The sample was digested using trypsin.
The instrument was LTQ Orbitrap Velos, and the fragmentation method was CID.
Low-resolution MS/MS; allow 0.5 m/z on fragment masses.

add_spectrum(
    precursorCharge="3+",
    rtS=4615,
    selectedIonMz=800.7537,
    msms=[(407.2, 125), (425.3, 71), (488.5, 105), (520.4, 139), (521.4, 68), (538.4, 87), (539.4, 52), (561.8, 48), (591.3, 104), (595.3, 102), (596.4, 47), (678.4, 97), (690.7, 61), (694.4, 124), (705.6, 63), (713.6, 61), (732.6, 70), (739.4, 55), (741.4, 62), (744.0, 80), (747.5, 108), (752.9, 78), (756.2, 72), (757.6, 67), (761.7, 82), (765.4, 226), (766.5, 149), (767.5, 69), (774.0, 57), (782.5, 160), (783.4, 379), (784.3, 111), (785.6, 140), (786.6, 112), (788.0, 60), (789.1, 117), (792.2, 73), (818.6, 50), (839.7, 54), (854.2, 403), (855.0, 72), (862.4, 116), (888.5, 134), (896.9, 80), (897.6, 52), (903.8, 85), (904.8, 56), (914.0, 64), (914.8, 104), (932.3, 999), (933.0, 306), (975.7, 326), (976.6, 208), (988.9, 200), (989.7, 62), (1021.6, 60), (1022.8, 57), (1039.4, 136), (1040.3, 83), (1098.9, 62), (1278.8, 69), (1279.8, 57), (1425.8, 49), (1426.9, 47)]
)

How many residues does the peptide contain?
Residues: 23.

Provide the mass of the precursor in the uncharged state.
The calculation (m/z − 1.00728) × 3 returns 2399.239 Da.

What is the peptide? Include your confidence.
[-17.0265]-QLVTLGVDVIEAGFPISSPGDFR
Estimated confidence: near certain, 99%

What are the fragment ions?
591.3 = y5, 678.4 = y6, 765.4 = y7, 975.7 = y9, 488.5 = y9++, 561.8 = y10++, 854.2 = y16++, 903.8 = y17++, 932.3 = y18++, 988.9 = y19++, 1039.4 = y20++, 425.3 = b4, 538.4 = b5, 595.3 = b6, 694.4 = b7, 1021.6 = b10, 1278.8 = b13, 1425.8 = b14, 713.6 = b14++, 818.6 = b16++, 862.4 = b17++, 407.2 = b4-H2O, 752.9 = b15-H2O++, 596.4 = b6 13C, 976.6 = y9 13C, 1279.8 = b13 13C, 1426.9 = b14 13C

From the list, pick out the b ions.
b4, b5, b6, b7, b10, b13, b14, b16 and b17.

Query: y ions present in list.
y5, y6, y7, y9, y10, y16, y17, y18, y19 and y20.

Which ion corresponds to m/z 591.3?
The peak at m/z 591.3 is the ion y5, which here means the last 5 residues (PGDFR), charge 1+.

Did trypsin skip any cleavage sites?
Missed cleavages: none.